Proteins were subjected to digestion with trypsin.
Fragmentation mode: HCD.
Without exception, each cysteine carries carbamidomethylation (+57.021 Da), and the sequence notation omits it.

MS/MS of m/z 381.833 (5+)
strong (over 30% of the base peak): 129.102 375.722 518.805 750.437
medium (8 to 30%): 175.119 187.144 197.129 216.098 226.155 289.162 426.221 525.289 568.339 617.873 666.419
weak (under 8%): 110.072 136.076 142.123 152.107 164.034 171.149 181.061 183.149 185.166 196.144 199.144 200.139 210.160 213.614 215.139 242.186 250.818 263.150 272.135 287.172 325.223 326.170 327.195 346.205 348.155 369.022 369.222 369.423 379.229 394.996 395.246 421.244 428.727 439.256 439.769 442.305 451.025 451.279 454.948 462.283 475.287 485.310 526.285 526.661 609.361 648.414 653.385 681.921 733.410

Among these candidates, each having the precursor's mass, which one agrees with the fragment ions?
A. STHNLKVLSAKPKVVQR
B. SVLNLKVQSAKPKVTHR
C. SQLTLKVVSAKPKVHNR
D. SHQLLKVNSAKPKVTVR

Answer: C
A count of matched b and y ions gives 1 for A, 2 for B, 21 for C and 1 for D.

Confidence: 99%
Identified fragments: 750.437 y6, 375.722 y6 2+, 518.805 y9 2+, 525.289 y4, 568.339 y10 2+, 426.221 y3, 187.144 internal-LT-CO, 617.873 y11 2+, 197.129 internal-LT-H2O, 226.155 internal-KP, 216.098 b2, 175.119 y1, 289.162 y2, 526.285 b5-NH3, 171.149 internal-VV-CO, 200.139 internal-AK, 653.385 y5, 439.769 y7 2+, 681.921 y12 2+, 454.948 y12 3+, 215.139 internal-LT, 213.614 y3 2+, 327.195 y5 2+, 242.186 internal-LK, 110.072 imm. H, 346.205 y9 3+, 272.135 y2-NH3, 379.229 y10 3+, 475.287 y8 2+, 733.410 y6-NH3, 442.305 internal-TLKV, 325.223 internal-PKV, 199.144 internal-VV, 287.172 internal-SAK, 609.361 y11-NH3 2+, 250.818 y6 3+, 462.283 internal-PKVH, 263.150 y4 2+